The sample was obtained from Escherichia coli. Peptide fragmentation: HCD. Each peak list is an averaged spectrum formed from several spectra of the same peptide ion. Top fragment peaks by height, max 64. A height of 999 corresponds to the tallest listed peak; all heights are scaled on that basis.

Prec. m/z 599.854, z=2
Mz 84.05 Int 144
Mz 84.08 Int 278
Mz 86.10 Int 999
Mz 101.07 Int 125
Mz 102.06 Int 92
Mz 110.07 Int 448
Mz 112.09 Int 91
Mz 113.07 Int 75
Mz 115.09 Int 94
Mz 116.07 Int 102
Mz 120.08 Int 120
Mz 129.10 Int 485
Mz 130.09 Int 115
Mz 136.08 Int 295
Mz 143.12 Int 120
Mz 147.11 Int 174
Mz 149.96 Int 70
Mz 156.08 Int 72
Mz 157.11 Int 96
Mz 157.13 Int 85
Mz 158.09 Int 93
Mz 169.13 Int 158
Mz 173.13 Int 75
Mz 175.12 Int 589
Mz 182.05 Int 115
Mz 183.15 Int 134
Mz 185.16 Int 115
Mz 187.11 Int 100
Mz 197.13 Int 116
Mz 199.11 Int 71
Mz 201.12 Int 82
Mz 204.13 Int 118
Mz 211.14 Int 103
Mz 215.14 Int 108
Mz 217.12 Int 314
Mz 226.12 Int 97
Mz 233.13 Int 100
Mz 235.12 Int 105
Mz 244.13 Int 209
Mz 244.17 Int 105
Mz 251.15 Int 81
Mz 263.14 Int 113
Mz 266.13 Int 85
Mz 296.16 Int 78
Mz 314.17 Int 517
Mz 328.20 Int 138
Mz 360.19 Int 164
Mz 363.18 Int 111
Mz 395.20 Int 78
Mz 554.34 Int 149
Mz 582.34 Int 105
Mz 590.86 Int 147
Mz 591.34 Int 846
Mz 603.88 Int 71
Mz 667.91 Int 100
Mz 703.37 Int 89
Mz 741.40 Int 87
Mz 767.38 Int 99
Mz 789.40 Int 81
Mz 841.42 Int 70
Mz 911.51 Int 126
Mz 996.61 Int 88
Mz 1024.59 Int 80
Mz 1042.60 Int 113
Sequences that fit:
- RAANLASGLGLR | high, 90%
Modified residues: none
Monoisotopic mass: 1197.6942 Da
Share of listed intensity explained: 33%
Cleavages seen: 4 of 11
Interpreted peaks: 86.10 is immonium L/I, 112.09 is immonium R-NH3, 157.11 is y1-H2O+, 158.09 is y1-NH3+, 175.12 is y1+, 328.20 is y3-NH3+, 590.86 is precursor-H2O++, 591.34 is precursor-NH3++, 741.40 is b8+, 911.51 is b10+, 996.61 is a11+, 1024.59 is b11+, 1042.60 is y11+